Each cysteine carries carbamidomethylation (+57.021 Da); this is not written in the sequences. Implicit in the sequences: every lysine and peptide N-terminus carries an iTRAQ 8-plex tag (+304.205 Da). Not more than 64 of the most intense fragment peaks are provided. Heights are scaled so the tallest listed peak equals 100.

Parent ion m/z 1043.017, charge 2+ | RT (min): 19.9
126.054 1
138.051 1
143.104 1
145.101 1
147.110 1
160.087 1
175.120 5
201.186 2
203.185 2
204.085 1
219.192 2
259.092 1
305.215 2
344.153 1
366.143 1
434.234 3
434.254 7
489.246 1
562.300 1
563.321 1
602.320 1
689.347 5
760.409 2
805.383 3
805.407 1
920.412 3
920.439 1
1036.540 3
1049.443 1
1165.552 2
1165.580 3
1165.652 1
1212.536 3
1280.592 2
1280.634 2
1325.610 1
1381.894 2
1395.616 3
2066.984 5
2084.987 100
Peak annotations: y(1) 175.12 | y(3)-NH3 344.15 | b(1) 434.25 | y(4) 489.25 | y(5) 602.32 | y(6) 689.35 | y(7) 760.41 | b(4) 805.41 | b(5) 920.44 | y(9) 1036.54 | y(10) 1165.58 | b(7) 1212.54 | y(11) 1280.59 | b(8) 1325.61 | y(12) 1395.62 | precursor 2084.99
Rank 1: EQQDDEYLASLQADR (confidence 99%)
Share of listed intensity explained: 77%; Backbone bonds with an ion: 11 of 14; Protein match: UBX domain-containing protein (Ahy_Scaffold1g106645, A0A444WR07); Residues: 380-394; Measured neutral mass: 2084.019 Da; Order not shown by the fragments: Q12-D14

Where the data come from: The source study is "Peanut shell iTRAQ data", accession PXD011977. The sample was obtained from Arachis hypogaea. Digest: trypsin. MS instrument: TripleTOF 5600.